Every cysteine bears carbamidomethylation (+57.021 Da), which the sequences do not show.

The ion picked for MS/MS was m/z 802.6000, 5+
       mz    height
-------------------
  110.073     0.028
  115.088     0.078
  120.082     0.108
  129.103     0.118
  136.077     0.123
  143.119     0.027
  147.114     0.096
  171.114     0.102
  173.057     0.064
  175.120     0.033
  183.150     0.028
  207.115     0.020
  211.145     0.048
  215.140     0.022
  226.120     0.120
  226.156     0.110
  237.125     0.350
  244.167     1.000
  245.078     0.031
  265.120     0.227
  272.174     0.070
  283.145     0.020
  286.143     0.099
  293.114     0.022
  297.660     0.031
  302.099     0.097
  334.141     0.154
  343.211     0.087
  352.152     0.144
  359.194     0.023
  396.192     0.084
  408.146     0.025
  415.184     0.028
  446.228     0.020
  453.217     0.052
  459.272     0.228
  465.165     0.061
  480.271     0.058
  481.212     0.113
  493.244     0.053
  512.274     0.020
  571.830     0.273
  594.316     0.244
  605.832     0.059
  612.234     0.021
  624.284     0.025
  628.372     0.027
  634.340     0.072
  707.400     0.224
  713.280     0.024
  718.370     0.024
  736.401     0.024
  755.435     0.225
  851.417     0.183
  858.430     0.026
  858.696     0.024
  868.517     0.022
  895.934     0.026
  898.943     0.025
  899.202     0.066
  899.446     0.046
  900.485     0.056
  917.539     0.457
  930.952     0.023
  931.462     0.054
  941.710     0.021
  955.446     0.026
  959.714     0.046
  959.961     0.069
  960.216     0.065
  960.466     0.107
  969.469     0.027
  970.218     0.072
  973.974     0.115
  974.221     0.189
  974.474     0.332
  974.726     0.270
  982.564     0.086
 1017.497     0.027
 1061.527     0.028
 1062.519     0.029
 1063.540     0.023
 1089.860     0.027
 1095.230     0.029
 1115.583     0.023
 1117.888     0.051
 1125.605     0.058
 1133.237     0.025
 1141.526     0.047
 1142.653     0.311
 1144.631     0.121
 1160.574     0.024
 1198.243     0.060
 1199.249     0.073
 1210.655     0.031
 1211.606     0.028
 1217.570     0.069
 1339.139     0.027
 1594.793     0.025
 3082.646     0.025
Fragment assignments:
917.539  y8
1142.653  y10
571.830  y10++
594.316  y5
459.272  y8++
707.400  y6
334.141  int TYS-H2O
352.152  int TYS
136.077  immonium Y
120.082  immonium F
960.466  b17-H2O++ 13C
171.114  a2
343.211  y3
272.174  y2
959.961  b17-H2O++
480.271  y4
175.120  y1
297.660  y5++
110.073  immonium H
628.372  y11++
Best candidate: PTEETWPGVTAFSEFRTYSFPCYLPQPLINHAPR
ID confidence: 0.90
Alternatives: nothing close
Mass error: +8.3 ppm
Matched intensity: 32%
Stretches of unproven order: P1-Y23, P25-Q26, P27-L28

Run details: Derived from Homo sapiens. Frag. method: HCD.